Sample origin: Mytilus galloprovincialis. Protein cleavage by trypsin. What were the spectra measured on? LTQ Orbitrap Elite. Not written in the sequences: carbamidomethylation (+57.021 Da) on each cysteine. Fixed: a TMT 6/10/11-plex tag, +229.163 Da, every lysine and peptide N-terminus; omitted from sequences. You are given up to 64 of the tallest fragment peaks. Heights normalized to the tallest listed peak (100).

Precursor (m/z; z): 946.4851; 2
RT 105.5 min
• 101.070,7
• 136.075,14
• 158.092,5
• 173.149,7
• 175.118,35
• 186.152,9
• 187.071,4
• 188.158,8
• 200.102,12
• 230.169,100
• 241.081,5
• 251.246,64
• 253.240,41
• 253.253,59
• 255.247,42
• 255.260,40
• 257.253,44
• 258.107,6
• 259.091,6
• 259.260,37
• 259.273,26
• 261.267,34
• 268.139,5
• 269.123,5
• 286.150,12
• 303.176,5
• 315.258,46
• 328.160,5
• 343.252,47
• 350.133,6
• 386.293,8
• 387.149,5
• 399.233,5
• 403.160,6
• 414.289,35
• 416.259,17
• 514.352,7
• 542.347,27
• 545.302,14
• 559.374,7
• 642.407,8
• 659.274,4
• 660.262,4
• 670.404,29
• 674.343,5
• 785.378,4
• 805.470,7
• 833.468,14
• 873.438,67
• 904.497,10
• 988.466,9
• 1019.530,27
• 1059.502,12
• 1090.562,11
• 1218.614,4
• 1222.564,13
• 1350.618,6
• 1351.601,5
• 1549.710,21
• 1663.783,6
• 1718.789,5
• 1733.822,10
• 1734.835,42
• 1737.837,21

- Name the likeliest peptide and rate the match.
  1. LAQQYADAQEEIQR, probability 99%

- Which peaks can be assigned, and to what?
  * 230.17 = tag ion
* 873.44 = y7
* 343.25 = b1
* 315.26 = a1
* 414.29 = b2
* 175.12 = y1
* 670.40 = b4
* 1019.53 = b7
* 542.35 = b3
* 1549.71 = y13
* 416.26 = y3
* 545.30 = y4
* 833.47 = b5
* 136.08 = immonium Y
* 1222.56 = y10
* 200.10 = internal AQ
* 1059.50 = y9
* 286.15 = y2-NH3
* 1090.56 = b8
* 904.50 = b6
* 988.47 = y8
* 386.29 = a2
* 642.41 = a4
* 514.35 = a3
* 805.47 = a5
* 101.07 = immonium Q
* 1350.62 = y11
* 258.11 = internal QE
* 259.09 = internal EE
* 350.13 = internal YAD
* 303.18 = y2
* 158.09 = y1-NH3
* 674.34 = y5
* 241.08 = internal EE-H2O
* 328.16 = internal AQQ
* 399.23 = y3-NH3
* 387.15 = internal QEE
* 1218.61 = b9
* 785.38 = y6-NH3
* 187.07 = internal AD

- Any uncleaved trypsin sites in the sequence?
  No missed sites.